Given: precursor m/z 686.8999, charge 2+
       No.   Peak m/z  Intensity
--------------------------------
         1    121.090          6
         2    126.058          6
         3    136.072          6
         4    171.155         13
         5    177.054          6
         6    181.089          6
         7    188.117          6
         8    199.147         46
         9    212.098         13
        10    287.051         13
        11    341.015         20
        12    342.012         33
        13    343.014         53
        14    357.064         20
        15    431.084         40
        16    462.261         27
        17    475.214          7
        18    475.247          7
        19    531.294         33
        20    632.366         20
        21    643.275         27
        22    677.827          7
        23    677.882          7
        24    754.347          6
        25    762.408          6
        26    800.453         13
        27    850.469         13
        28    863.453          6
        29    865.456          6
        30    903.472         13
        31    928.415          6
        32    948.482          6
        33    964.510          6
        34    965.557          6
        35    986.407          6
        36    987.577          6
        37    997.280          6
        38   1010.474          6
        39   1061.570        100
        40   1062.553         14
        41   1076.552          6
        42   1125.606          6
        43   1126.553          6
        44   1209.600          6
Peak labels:
462.261 y4
632.366 y6
850.469 y8
964.510 y9
1061.570 y10
531.294 y10 2+
199.147 b2
762.408 y7-NH3
677.882 precursor-H2O 2+
Proposed peptide: VVIPNAFGLSSLR
Assignment confidence: very high, 99%
Lower-ranked matches: n/a
Mods: none; Monoisotopic mass: 1371.7874 Da; Matched intensity: 39%; Bond coverage: 6 of 12; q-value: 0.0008; Protein: glutamine--tRNA ligase (LOC101493829, A0A1S2XZV0); Protein's organism: Cicer arietinum; Neutral mass: 1371.785 Da

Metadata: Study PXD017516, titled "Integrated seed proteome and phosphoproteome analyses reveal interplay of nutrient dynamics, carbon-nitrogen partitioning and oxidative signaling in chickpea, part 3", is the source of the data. Sample species: Cicer arietinum. The protein sample was treated with trypsin for digestion. Acquired on TripleTOF 6600.